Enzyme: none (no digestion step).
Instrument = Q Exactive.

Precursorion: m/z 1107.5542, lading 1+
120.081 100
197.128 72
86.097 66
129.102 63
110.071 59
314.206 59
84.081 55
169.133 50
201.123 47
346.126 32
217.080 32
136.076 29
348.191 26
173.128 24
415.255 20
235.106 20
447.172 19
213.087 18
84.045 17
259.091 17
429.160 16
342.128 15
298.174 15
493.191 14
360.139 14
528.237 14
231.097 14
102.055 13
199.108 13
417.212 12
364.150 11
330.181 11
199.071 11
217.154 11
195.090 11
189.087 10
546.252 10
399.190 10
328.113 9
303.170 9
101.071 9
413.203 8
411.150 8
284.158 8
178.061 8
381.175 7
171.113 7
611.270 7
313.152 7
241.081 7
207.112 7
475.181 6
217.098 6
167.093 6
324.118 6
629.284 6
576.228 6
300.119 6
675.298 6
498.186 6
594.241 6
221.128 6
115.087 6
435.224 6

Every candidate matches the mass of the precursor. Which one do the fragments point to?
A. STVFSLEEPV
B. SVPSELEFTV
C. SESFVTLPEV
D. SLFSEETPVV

D
Totals of matched b and y ions: 2 for A, 1 for B, 1 for C and 6 for D.

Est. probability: 99%
Interpreted peaks: Imm-F (120.081) | Imm-L/I (86.097) | y_3 (314.206) | b_2 (201.123) | internal-SEE (346.126) | b_3 (348.191) | a_2 (173.128) | y_4 (415.255) | internal-SEET (447.172) | Imm-E-H2O (84.045) | internal-EET-H2O (342.128) | internal-TPV (298.174) | internal-FSEE (493.191) | internal-EET (360.139) | Imm-E (102.055) | internal-FSE (364.150) | y_2 (217.154) | b_5-H2O (546.252) | internal-SEE-H2O (328.113) | b_6-H2O (675.298) | b_4 (435.224)